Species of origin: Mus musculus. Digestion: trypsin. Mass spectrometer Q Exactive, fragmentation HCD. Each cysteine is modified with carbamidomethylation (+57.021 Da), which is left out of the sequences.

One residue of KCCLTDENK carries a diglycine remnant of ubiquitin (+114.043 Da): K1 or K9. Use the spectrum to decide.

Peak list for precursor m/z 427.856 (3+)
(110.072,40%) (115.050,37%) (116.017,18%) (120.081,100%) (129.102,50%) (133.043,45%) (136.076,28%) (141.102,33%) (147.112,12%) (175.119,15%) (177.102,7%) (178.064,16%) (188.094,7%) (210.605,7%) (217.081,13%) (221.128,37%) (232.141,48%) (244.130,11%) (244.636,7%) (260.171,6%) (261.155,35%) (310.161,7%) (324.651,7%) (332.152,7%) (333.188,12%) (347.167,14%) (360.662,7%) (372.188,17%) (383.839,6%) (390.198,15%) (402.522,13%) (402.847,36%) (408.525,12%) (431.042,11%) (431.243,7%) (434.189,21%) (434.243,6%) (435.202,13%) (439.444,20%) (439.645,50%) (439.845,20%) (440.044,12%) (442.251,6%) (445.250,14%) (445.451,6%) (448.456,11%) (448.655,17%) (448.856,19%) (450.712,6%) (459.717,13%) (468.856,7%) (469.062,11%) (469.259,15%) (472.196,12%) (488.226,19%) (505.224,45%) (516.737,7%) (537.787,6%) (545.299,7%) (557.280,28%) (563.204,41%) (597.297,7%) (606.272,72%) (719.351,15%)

The ions y4 at 505.224, b3 at 563.204 and y5 at 606.272 fit K1 and not K9. The modification lies on K1, hence K[+114.0429]CCLTDENK.

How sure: 0.99
Labelled peaks: 606.272 y5, 129.102 y1-18, 133.043 C(cam) immonium, 505.224 y4, 563.204 b3, 261.155 y2, 372.188 y3-18, 719.351 y6, 390.198 y3, 147.112 y1, 244.130 y2-17